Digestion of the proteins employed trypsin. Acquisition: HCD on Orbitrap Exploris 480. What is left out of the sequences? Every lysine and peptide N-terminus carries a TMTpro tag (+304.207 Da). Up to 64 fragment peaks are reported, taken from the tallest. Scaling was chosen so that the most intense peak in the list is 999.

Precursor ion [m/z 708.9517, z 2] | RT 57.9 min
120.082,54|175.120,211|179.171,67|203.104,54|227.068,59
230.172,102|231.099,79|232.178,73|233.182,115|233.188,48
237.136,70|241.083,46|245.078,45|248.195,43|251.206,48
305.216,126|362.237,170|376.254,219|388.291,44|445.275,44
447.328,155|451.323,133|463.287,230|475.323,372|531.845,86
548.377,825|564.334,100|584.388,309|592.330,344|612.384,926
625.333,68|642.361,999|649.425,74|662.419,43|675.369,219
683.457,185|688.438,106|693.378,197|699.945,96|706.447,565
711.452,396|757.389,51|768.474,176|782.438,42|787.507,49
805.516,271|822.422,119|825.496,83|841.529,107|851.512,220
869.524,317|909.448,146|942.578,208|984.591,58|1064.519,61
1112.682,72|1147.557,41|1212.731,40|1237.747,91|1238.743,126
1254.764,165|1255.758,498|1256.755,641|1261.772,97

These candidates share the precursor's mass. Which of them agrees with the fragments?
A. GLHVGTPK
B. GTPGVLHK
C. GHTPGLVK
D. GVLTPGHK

Candidate A.

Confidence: 99%
Annotated peaks:
y1 451.323
y2 548.377
y3 649.425
y4 706.447
y5 805.516
y6 942.578
b1 362.237
b2 475.323
b3 612.384
b4 711.452
b5 768.474
b6 869.524
y4-H2O 688.438
y5-H2O 787.507
b6-H2O 851.512
a2 447.328
a3 584.388
a4 683.457
a6 841.529
precursor-H2O²⁺ 699.945
internal HV 237.136
intact tag 305.216